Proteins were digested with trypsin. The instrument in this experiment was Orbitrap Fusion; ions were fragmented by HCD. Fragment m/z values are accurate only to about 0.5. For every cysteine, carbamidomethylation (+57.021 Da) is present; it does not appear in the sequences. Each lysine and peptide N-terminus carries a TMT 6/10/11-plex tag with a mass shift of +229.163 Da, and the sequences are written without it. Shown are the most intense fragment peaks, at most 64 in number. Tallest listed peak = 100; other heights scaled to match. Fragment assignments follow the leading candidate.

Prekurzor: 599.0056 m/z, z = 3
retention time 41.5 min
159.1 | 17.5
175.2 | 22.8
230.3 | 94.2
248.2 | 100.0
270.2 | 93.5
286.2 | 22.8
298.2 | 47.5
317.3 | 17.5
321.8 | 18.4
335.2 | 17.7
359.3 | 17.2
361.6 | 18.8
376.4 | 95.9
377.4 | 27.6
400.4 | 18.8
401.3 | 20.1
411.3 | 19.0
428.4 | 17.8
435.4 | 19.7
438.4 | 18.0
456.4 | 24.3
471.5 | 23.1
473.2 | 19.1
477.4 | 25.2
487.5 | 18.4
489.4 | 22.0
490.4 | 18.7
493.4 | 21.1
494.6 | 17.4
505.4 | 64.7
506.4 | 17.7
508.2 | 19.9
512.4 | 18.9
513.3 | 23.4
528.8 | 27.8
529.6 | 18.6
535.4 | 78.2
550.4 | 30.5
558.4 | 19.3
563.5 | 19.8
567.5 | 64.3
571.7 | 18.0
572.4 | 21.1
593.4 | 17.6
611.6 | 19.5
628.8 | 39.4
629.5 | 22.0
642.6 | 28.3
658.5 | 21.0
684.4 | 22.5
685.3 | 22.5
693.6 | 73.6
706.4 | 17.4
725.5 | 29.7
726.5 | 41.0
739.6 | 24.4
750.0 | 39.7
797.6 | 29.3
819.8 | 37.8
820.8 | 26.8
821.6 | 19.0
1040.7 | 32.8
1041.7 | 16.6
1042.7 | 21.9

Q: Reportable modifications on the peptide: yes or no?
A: No reportable modification.

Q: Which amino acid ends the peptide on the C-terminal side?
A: K = lysine.

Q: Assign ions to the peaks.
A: y1 (376.4) | y2(2+) (270.2) | y4 (739.6) | b1 (359.3) | b4 (725.5) | b6(2+) (471.5) | b7(2+) (528.8) | b8(2+) (572.4) | b9(2+) (628.8) | precursor-H2O(3+) (593.4) | y1 iso1 (377.4)

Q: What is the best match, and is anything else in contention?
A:
- ELRPTDDSLYK (secure)

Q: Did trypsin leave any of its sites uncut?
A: Zero.